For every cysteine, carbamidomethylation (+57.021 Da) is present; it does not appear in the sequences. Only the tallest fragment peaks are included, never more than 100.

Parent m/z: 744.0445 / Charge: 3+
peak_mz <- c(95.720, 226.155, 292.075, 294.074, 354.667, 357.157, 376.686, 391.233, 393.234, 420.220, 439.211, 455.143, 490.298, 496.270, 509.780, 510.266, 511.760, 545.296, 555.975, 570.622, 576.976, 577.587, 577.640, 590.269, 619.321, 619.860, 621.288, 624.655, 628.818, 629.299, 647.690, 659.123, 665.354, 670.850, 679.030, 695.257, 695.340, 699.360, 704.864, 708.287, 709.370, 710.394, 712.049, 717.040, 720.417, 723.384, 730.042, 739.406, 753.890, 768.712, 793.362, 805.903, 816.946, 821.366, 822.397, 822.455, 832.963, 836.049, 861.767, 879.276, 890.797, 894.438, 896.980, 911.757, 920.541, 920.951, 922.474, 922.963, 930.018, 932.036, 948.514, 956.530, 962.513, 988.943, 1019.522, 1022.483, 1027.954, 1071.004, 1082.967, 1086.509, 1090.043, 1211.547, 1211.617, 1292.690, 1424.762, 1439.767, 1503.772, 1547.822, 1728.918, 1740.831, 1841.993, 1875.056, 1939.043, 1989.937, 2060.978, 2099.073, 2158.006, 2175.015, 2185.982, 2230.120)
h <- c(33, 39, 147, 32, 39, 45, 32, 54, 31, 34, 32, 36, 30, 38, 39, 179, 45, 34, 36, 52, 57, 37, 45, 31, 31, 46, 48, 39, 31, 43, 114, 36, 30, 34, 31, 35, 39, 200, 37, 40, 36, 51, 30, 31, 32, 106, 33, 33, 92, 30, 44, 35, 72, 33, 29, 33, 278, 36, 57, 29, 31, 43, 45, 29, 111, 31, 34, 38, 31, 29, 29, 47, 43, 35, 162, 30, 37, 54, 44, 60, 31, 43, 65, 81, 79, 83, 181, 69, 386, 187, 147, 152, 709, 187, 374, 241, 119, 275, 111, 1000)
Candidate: MCPLPKPMQKPGM(ox)IDVPFK (secure, 99%)
Modified residues: oxidation on M13 | Chemical formula: C100H164N24O25S4 | Explained intensity: 45% | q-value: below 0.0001 | Measured neutral mass: 2229.112 Da | Order not shown by the fragments: P5-K6, P7-K10, G12-D15, P17-K19
Labelled peaks: b2 at 292.075, PMQ internal at 357.157, y3 at 391.233, y4 at 490.298, y9(2+) at 510.266, PGM(ox)IDV internal at 629.299, y12-NH3(2+) at 695.340, y8 at 922.474, y9 at 1019.522, b10 at 1211.617, y13-CH4SO at 1439.767, y13 at 1503.772, y15 at 1728.918, b15 at 1740.831, y16 at 1841.993, y17-CH4SO at 1875.056, y17 at 1939.043, y18 at 2099.073, precursor at 2230.120

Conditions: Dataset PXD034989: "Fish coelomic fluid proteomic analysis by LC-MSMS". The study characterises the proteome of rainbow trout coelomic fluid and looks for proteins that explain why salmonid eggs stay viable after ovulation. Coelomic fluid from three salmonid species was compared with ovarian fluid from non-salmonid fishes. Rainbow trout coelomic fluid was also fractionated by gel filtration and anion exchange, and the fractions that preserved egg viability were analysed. The digestion used trypsin. Measured on timsTOF Pro.